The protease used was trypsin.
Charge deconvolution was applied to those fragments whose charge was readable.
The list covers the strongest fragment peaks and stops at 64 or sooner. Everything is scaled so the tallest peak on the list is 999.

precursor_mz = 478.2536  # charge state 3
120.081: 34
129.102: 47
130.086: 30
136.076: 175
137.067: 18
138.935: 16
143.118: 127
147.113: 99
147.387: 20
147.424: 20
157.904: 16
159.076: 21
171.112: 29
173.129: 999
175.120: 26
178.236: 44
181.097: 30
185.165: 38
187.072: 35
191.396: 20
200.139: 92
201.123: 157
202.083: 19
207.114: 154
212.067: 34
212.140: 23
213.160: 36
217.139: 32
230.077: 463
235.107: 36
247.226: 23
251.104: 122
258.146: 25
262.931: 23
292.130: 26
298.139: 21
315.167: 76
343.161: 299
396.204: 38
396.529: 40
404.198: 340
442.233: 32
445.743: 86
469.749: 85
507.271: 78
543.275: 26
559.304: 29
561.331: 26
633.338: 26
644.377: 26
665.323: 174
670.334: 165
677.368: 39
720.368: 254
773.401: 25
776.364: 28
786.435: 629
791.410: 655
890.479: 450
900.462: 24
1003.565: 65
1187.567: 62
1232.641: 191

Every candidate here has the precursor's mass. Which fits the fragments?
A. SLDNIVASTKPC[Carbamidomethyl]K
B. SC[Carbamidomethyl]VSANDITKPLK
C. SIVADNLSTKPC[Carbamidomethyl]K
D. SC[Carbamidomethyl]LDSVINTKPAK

Answer A: SLDNIVASTKPC[Carbamidomethyl]K. The number of matched b and y ions is 13 for A, 1 for B, 6 for C and 1 for D.

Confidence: 0.99
Ion assignments: 129.10 y1-H2O+; 130.09 y1-NH3+; 143.12 int. VA-CO; 147.11 y1+; 159.08 int. AS; 171.11 int. VA; 173.13 a2+; 185.17 int. IV-CO; 201.12 b2+; 202.08 int. DN-CO; 213.16 int. IV; 230.08 int. DN; 258.15 int. VAS; 298.14 b3-H2O+; 343.16 int. LDN; 396.20 y7++; 404.20 y3+; 442.23 int. DNIV; 445.74 y8++; 543.28 b5+; 559.30 y10++; 633.34 y5+; 720.37 y6+; 773.40 y7-H2O+; 791.41 y7+; 890.48 y8+; 1003.57 y9+; 1232.64 y11+